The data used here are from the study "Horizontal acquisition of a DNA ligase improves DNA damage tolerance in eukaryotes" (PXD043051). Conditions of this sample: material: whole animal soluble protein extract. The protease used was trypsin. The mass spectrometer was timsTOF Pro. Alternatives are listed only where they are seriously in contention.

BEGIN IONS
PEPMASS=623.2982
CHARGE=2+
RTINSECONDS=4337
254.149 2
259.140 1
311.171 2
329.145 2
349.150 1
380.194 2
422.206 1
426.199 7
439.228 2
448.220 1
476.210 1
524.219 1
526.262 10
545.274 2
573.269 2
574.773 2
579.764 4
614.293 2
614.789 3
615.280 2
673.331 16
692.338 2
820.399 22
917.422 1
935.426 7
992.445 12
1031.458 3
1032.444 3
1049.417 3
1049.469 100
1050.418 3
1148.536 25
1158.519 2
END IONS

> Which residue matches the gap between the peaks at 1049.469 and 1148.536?
Taking the difference yields 99.067, in agreement with valine (V), residue mass 99.068.

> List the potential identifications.
PVGGDFFSYTR [0.99]

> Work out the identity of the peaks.
254.15 -> b3, 259.14 -> y2-NH3, 311.17 -> b4, 329.15 -> internal VGGD, 422.21 -> y3-NH3, 426.20 -> b5, 439.23 -> y3, 526.26 -> y4, 545.27 -> a6, 573.27 -> b6, 574.77 -> y10^2+, 614.29 -> precursor-H2O^2+, 614.79 -> precursor-NH3^2+, 673.33 -> y5, 820.40 -> y6, 917.42 -> y7-H2O, 935.43 -> y7, 992.45 -> y8, 1031.46 -> y9-H2O, 1032.44 -> y9-NH3, 1049.47 -> y9, 1148.54 -> y10

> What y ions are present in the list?
y3, y4, y5, y6, y7, y8, y9 and y10.

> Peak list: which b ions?
b3, b4, b5 and b6.